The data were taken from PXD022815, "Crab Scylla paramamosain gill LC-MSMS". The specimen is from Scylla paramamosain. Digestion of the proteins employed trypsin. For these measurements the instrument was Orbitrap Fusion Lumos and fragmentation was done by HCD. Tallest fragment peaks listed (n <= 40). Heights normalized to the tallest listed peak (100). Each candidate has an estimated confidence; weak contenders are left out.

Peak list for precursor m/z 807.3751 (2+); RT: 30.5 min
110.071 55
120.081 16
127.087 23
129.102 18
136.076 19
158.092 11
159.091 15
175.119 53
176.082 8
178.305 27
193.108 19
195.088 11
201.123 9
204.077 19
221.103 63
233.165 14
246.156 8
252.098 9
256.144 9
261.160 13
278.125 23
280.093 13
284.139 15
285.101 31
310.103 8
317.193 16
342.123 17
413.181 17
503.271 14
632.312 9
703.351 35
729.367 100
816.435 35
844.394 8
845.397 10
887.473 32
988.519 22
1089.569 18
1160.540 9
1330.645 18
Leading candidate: M[Oxidation]HGLTVDDPWEAAR
Match confidence: very high
PTMs: oxidation on M1 | Molecular formula: C69H104N20O23S | Calculated mass: 1612.7304 Da | Bond coverage: 8 of 13 | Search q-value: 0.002 | Source protein: glutathione transferase (O3P69_008635, A0AAW0SL11) | Position in protein: 90-103 | Order taken from the database: M1-H2, L4-D7, W10-E11
Fragment assignments:
110.071  imm(H)
158.092  y1-NH3+
159.091  imm(W)
175.119  y1+
221.103  b2-CH4SO+
246.156  y2+
278.125  b3-CH4SO+
285.101  b2+
317.193  y3+
342.123  b3+
413.181  int(PWE)
632.312  y5+
729.367  y6+
844.394  y7+